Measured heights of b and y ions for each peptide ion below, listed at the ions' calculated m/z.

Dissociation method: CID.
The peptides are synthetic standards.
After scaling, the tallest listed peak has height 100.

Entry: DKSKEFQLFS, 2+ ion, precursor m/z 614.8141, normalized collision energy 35
```
244.129 | 6 "b2"
253.118 | 14 "y2"
294.653 | 2 "b5++"
331.161 | 3 "b3"
366.202 | 5 "y3"
368.187 | 3 "b6++"
432.217 | 5 "b7++"
449.737 | 3 "y7++"
459.256 | 9 "b4"
488.759 | 15 "b8++"
493.253 | 5 "y8++"
494.261 | 6 "y4"
557.301 | 27 "y9++"
562.293 | 100 "b9++"
588.299 | 24 "b5"
641.329 | 4 "y5"
735.367 | 16 "b6"
770.372 | 7 "y6"
863.426 | 30 "b7"
898.467 | 6 "y7"
976.510 | 38 "b8"
985.499 | 29 "y8"
```

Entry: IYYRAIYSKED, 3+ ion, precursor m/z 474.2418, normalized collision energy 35
```
277.155 | 10 "b2"
321.142 | 3 "y5++"
377.685 | 8 "y6++"
391.182 | 9 "y3"
491.254 | 2 "y8++"
572.785 | 100 "y9++"
641.278 | 17 "y5"
654.317 | 68 "y10++"
667.356 | 4 "b5"
780.440 | 3 "b6"
```

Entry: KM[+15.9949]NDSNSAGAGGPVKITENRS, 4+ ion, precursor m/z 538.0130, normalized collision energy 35
```
303.646 | 2 "y5++"
316.182 | 1 "y8+++"
348.533 | 1 "y9+++"
353.645 | 2 "b6++"
376.194 | 4 "y3"
397.161 | 12 "b7++"
410.226 | 12 "y12+++"
424.235 | 44 "y7++"
429.233 | 12 "y13+++"
432.679 | 23 "b8++"
452.913 | 17 "y14+++"
461.190 | 9 "b9++"
473.769 | 3 "y8++"
477.561 | 6 "b15+++"
481.923 | 7 "y15+++"
496.709 | 30 "b10++"
505.208 | 28 "b4"
515.256 | 6 "b16+++"
519.938 | 11 "y16+++"
522.296 | 17 "y9++"
525.219 | 20 "b11++"
548.948 | 18 "y17+++"
550.807 | 27 "y10++"
553.730 | 5 "b12++"
579.317 | 69 "y11++"
587.290 | 1 "y18+++"
592.240 | 6 "b5"
602.257 | 1 "b13++"
606.284 | 7 "y5"
614.836 | 12 "y12++"
625.305 | 2 "y19+++"
629.967 | 1 "b19+++"
643.347 | 100 "y13++"
651.791 | 4 "b14++"
674.317 | 4 "y20+++"
678.865 | 19 "y14++"
682.001 | 8 "b20+++"
706.282 | 9 "b6"
715.838 | 5 "b15++"
719.368 | 4 "y6"
722.381 | 8 "y15++"
772.380 | 8 "b16++"
779.403 | 2 "y16++"
793.315 | 5 "b7"
847.463 | 2 "y7"
864.352 | 6 "b8"
921.373 | 1 "b9"
```